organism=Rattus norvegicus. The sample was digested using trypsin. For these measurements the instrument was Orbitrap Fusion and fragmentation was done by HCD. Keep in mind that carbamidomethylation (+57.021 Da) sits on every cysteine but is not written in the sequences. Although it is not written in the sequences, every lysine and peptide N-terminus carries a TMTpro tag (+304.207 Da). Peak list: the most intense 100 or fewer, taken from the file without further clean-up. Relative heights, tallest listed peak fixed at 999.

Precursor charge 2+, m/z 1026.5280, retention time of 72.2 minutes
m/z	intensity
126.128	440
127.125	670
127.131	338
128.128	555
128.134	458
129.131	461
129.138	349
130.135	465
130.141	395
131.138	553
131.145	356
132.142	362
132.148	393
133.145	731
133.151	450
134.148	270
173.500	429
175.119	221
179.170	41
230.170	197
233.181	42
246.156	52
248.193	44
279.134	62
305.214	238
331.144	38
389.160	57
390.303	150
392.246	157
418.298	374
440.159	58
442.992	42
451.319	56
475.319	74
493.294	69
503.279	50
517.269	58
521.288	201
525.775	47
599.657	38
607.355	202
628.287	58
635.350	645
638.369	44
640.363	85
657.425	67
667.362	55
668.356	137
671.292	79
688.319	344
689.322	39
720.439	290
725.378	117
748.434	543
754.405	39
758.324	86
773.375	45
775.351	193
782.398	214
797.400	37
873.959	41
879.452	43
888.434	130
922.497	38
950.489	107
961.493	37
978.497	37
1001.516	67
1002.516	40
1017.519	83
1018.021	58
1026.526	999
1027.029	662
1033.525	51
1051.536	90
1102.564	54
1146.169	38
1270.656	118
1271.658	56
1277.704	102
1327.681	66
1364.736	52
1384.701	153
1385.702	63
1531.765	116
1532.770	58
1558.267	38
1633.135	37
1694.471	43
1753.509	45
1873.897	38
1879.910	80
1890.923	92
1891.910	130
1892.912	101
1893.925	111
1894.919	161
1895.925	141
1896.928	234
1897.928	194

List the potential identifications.
SEFGGPATLLSPGGACAR
Match confidence: very strong

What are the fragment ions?
126.128 -> reporter ion, 127.125 -> reporter ion, 127.131 -> reporter ion, 128.128 -> reporter ion, 128.134 -> reporter ion, 129.131 -> reporter ion, 129.138 -> reporter ion, 130.135 -> reporter ion, 130.141 -> reporter ion, 131.138 -> reporter ion, 131.145 -> reporter ion, 132.142 -> reporter ion, 132.148 -> reporter ion, 133.145 -> reporter ion, 133.151 -> reporter ion, 134.148 -> reporter ion, 175.119 -> y1, 246.156 -> y2, 305.214 -> whole tag, 389.160 -> y3-NH3, 392.246 -> b1, 493.294 -> a2, 503.279 -> b2-H2O, 521.288 -> b2, 640.363 -> a3, 668.356 -> b3, 671.292 -> y7-NH3, 688.319 -> y7, 689.322 -> y7 isotope, 725.378 -> b4, 754.405 -> a5, 758.324 -> y8-NH3, 775.351 -> y8, 782.398 -> b5, 879.452 -> b6, 888.434 -> y9, 922.497 -> a7, 950.489 -> b7, 1001.516 -> y10, 1002.516 -> y10 isotope, 1017.519 -> parent-H2O++, 1018.021 -> parent-H2O++ isotope, 1026.526 -> parent++, 1027.029 -> parent++ isotope, 1033.525 -> b8-H2O, 1051.536 -> b8, 1102.564 -> y11, 1270.656 -> y13, 1271.658 -> y13 isotope, 1277.704 -> b10, 1327.681 -> y14, 1364.736 -> b11, 1384.701 -> y15, 1385.702 -> y15 isotope, 1531.765 -> y16, 1532.770 -> y16 isotope

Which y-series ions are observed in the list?
y1, y2, y7, y8, y9, y10, y11, y13, y14, y15 and y16.